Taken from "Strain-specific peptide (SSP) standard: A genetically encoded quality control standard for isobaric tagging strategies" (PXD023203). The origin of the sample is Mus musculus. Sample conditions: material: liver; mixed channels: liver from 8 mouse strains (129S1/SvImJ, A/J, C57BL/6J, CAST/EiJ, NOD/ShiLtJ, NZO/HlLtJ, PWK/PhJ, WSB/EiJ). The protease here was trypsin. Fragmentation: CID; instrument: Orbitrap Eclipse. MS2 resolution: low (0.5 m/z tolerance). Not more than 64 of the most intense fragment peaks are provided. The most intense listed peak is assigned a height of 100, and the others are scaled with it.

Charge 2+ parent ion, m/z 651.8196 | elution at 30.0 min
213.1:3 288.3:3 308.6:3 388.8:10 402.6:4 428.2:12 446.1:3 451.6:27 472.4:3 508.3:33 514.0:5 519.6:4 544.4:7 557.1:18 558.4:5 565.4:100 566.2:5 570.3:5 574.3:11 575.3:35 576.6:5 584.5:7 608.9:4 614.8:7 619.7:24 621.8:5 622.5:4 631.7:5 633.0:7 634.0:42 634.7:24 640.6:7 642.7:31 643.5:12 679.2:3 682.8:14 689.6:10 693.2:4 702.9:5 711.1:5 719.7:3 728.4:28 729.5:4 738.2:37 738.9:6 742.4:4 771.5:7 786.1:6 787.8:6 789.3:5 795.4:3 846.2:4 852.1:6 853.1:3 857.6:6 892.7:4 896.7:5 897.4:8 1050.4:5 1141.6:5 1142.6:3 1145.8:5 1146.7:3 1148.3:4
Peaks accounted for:
ion	m/z
b4-18	428.2
b4	446.1
y1	451.6
y6^2+	508.3
y2	565.4
y2 iso1	566.2
b5	575.3
precursor-18^2+	642.7
y3	728.4
y3 iso1	729.5
b6	738.2
y4	857.6
y5-17	897.4
Leading candidate: (ac)-MNTGEYNK(tmtpro) (prob. 0.99)
Elemental formula: C49[13C]7H88N12[15N]2O19S | Precursor mass error: +0.0 ppm | Intensity explained: 47% | Backbone bonds with an ion: 5 of 7 | Species: Mus musculus | Order not fixed by the main ion series: M1-N2, T3-G4